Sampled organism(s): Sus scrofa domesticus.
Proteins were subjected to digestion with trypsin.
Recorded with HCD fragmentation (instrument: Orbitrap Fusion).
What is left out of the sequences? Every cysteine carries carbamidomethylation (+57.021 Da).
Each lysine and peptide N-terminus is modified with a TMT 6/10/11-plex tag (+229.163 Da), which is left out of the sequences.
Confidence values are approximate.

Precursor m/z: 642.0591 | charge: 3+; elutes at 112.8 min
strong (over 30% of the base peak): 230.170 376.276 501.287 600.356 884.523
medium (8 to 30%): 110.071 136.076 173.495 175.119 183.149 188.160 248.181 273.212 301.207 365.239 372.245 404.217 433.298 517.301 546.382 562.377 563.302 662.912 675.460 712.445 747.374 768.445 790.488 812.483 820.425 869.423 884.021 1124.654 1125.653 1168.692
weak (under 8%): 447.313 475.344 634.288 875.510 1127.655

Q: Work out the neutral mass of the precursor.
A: 1923.155 Da. Working: subtract the proton mass 1.00728 from the m/z, then multiply by 3.

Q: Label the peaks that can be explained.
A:
mz,ion
376.276,y(1)+
475.344,y(2)+
562.377,y(3)+
675.460,y(4)+
790.488,y(5)+
662.912,y(10)++
712.445,y(11)++
812.483,y(13)++
301.207,b(1)+
372.245,b(2)+
501.287,b(3)+
600.356,b(4)+
768.445,b(6)+
273.212,a(1)+
230.170,intact tag

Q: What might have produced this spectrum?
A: AAEVPAPIRDLSVK
Match confidence: confident, 99%

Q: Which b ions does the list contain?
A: b1, b2, b3, b4 and b6.

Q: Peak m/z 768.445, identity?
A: The peak at m/z 768.445 is the ion b(6)+, which here means the first 6 residues (AAEVPA), charge 1+.

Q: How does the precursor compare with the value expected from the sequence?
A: Compared with the calculated m/z (642.0592), the error amounts to -0.2 ppm.

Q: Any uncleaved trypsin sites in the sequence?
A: 1 (after R9).